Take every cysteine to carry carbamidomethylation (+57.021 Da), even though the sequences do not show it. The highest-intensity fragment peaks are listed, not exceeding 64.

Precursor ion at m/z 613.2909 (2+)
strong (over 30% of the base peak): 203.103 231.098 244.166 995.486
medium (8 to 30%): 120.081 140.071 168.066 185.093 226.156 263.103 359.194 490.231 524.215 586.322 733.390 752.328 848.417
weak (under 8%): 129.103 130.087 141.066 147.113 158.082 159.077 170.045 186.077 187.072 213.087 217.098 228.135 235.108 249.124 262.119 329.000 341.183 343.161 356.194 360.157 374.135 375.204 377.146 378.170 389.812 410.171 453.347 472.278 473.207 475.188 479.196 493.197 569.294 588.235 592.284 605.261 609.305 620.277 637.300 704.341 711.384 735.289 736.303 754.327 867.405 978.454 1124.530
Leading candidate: TEFDFNIDPK (almost certain)
PTMs: none; Calculated mass: 1224.5663 Da; Mass error: +0.8 ppm; Explained intensity: 81%; Bonds covered: 9 of 9; Protein: Cyclin-dependent kinase-like 5 (CDKL5, O76039); Location: 415-424; Precursor neutral mass: 1224.567 Da
Assigned peaks:
y1	147.113
y2	244.166
y3	359.194
y4	472.278
y5	586.322
y6	733.390
y7	848.417
y8	995.486
y9	1124.530
b2	231.098
b3	378.170
b4	493.197
y1-H2O	129.103
y1-NH3	130.087
y2-H2O	226.156
y3-H2O	341.183
y5-NH3	569.294
y8-NH3	978.454
b2-H2O	213.087
b3-H2O	360.157
b4-H2O	475.188
b6-H2O	736.303
a2	203.103
int. NI	228.135
int. FD-CO	235.108
int. FN	262.119
int. FD	263.103
int. NID	343.161
int. FNI	375.204
int. DFN	377.146
int. FDF	410.171
int. DFNI	490.231
int. FDFN	524.215
imm(F)	120.081

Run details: Sample from Homo sapiens. Enzyme: trypsin. Ions fragmented via HCD.